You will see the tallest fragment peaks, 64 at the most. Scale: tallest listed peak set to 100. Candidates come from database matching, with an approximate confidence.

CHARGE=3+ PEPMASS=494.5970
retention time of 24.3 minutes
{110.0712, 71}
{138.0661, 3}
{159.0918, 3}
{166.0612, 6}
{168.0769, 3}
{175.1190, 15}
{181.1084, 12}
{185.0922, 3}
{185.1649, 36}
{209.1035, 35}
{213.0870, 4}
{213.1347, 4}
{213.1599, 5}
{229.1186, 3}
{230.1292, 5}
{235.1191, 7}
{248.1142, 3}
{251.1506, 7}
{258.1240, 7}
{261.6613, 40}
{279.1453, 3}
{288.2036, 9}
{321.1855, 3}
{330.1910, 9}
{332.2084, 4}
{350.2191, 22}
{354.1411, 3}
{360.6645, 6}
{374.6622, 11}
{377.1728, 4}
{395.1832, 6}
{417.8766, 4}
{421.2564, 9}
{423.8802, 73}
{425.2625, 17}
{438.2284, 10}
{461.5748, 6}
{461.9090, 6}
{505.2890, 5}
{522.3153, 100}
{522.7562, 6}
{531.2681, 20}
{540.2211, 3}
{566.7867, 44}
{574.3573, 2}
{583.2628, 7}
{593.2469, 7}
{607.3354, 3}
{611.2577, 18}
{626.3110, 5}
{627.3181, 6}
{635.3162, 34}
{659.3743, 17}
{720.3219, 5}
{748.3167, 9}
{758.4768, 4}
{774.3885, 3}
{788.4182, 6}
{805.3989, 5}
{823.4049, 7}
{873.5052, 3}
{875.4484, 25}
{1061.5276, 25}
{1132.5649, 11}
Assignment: VIHAWSEHPHLR
Confidence in the match: 0.99
Formula: C68H100N22O16; Intensity explained: 86%
Marked peaks:
immonium H: 110.0712
immonium W: 159.0918
y1: 175.1190
HA-CO internal: 181.1084
a2: 185.1649
HA internal: 209.1035
y3++: 213.1347
b2: 213.1599
AW-CO internal: 230.1292
HP internal: 235.1191
IH internal: 251.1506
AW internal: 258.1240
y4++: 261.6613
y2: 288.2036
y5++: 330.1910
b3-H2O: 332.2084
b3: 350.2191
SEH internal: 354.1411
HAW internal: 395.1832
b4: 421.2564
y10+++: 423.8802
y3: 425.2625
y7++: 438.2284
y11+++: 461.5748
y11+++ isotope: 461.9090
y4-NH3: 505.2890
y4: 522.3153
y8-NH3++: 522.7562
y8++: 531.2681
WSEH internal: 540.2211
y9++: 566.7867
b5: 607.3354
y10-H2O++: 626.3110
y10++: 635.3162
y5: 659.3743
y6: 788.4182
b7-H2O: 805.3989
b7: 823.4049
y7: 875.4484
y8: 1061.5276
y9: 1132.5649

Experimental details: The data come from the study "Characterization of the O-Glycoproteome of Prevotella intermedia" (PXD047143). Sampled organism(s): Prevotella intermedia ATCC 25611 = DSM 20706. Proteolytic enzyme: trypsin. Instrument and fragmentation method: Orbitrap Fusion Lumos, HCD.